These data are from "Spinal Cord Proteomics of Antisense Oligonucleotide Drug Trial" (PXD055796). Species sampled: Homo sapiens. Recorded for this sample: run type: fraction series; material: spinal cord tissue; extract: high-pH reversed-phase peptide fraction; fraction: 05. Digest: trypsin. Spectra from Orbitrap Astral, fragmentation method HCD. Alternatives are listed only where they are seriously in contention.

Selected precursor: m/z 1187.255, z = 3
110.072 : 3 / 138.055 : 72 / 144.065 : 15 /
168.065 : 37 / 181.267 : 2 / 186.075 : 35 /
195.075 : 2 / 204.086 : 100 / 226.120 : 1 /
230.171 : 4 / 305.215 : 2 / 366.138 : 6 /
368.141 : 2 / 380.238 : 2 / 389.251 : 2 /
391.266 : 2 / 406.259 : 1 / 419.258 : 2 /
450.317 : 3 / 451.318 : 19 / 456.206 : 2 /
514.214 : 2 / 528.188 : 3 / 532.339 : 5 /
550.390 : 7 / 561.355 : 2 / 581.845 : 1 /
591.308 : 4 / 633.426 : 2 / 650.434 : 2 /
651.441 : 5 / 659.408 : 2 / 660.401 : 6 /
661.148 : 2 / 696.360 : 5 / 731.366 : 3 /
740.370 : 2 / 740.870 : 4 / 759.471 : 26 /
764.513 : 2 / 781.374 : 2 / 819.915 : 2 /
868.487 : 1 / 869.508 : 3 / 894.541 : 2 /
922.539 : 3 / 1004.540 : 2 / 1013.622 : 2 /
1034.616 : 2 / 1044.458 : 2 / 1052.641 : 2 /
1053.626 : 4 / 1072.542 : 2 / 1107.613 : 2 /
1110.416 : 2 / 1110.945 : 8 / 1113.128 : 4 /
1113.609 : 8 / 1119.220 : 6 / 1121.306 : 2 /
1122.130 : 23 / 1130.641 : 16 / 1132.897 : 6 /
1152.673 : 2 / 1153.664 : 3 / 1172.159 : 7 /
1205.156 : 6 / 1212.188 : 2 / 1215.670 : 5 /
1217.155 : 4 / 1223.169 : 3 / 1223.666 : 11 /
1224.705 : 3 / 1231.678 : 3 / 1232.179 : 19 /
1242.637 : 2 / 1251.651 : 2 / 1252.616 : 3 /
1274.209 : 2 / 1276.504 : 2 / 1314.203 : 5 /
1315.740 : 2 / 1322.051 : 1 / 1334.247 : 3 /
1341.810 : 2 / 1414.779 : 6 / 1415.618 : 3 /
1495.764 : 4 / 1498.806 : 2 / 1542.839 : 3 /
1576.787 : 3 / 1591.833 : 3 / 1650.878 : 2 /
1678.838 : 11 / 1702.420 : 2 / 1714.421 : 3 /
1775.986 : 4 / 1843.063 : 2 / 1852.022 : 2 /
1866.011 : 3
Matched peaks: y1 451.318 | y2 550.390 | y3 651.441 | y4 764.513 | y7 1052.641 | y8 1153.664 | y9 1224.705 | b1 419.258 | b2 532.339 | b3 660.401 | b4 759.471 | b5 922.539 | b7 1107.613 | y3-H2O 633.426 | y7-H2O 1034.616 | b12-H2O 1591.833 | a1 391.266 | a5 894.541 | oxonium HexNAc fragment 138.055 | oxonium HexNAc fragment 144.065 | oxonium HexNAc-2H2O 168.065 | oxonium HexNAc-H2O 186.075 | oxonium HexNAc 204.086 | oxonium HexHexNAc 366.138 | oxonium Hex2HexNAc 528.188 | Y0^2+ 1130.641 | Y1^2+ 1232.179 | Y4^2+ 1495.764 | Y5^2+ 1576.787 | tag ion 305.215
Candidate: (+304.21)-NLQVYN(+1298.48)ATSNSLTVK(+304.21) as its M+1 isotope [fairly high, 90%]
PTMs: a TMTpro tag on the N-terminus, an N-glycan of composition HexNAc4Hex3 on N6 and a TMTpro tag on K15 | Molecular formula: C137[13C]14H250N26[15N]4O66 | Calculated monoisotopic mass: 3557.7480 Da | Bond coverage: 12 of 14 | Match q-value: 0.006 | Neutral mass: 3558.743 Da (M+1 peak) | Residues the ladder does not order: S9-S11